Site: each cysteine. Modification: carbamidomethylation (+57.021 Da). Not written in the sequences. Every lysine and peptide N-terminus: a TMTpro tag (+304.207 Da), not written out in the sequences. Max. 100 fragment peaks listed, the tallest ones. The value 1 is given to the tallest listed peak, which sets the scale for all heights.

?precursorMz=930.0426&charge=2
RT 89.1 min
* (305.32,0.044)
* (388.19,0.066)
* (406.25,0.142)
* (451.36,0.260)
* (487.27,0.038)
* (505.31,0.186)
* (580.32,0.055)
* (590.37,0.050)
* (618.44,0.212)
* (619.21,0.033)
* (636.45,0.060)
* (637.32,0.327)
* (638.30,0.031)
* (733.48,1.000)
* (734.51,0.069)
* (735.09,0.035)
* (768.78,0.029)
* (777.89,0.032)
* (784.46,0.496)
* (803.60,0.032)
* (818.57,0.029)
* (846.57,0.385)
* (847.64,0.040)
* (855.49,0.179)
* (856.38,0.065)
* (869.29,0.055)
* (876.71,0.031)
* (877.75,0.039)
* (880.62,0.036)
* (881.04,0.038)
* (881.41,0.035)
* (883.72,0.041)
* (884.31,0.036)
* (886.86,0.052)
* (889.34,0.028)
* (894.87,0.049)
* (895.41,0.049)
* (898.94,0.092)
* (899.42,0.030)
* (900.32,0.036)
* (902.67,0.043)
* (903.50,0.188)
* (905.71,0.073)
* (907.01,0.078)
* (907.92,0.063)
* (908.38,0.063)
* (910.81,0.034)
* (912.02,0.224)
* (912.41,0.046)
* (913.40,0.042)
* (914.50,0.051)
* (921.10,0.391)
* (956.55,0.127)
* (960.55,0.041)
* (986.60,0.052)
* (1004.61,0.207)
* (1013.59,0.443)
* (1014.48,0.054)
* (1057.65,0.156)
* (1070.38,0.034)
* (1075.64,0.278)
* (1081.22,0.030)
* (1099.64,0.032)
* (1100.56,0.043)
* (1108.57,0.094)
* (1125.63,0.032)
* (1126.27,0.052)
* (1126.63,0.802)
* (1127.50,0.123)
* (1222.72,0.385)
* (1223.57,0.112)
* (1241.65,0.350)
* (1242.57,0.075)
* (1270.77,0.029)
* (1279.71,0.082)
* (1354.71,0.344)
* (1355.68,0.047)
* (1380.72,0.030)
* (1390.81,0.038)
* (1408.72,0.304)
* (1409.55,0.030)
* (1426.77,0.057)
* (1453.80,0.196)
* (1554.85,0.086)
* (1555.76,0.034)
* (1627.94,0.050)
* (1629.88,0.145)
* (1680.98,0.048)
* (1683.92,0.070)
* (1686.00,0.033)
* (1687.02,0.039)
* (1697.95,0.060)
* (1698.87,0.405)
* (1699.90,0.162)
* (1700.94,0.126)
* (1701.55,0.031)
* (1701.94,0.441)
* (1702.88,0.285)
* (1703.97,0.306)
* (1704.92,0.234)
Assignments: {"451.36": "y1+", "580.32": "y2+", "637.32": "y3+", "784.46": "y4+", "855.49": "y5+", "956.55": "y6+", "1013.59": "y7+", "1126.63": "y8+", "1241.65": "y9+", "1354.71": "y10+", "1453.80": "y11+", "406.25": "b1+", "505.31": "b2+", "618.44": "b3+", "733.48": "b4+", "846.57": "b5+", "903.50": "b6+", "1004.61": "b7+", "1075.64": "b8+", "1222.72": "b9+", "1279.71": "b10+", "1408.72": "b11+", "1108.57": "y8-H2O+", "487.27": "b2-H2O+", "986.60": "b7-H2O+", "1057.65": "b8-H2O+", "1390.81": "b11-H2O+", "590.37": "a3+", "818.57": "a5+", "1380.72": "a11+", "921.10": "precursor-H2O++", "638.30": "y3+ isotope", "734.51": "b4+ isotope", "847.64": "b5+ isotope", "856.38": "y5+ isotope", "1014.48": "y7+ isotope", "1127.50": "y8+ isotope", "1223.57": "b9+ isotope", "1242.57": "y9+ isotope", "1355.68": "y10+ isotope", "1409.55": "b11+ isotope"}
Likeliest peptide: TVLDLGTAFGEK - 0.99
Cleavages seen: 11 of 11
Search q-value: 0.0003
Residues the ladder does not order: none

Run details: The sample material stems from Streptomyces formicae. Experimental condition: material: whole-cell biomass; medium: SFM agar; time: 5 days growth. Digestion protease: trypsin. These are CID spectra acquired on Orbitrap Eclipse. MS2 resolution: low (0.5 m/z tolerance).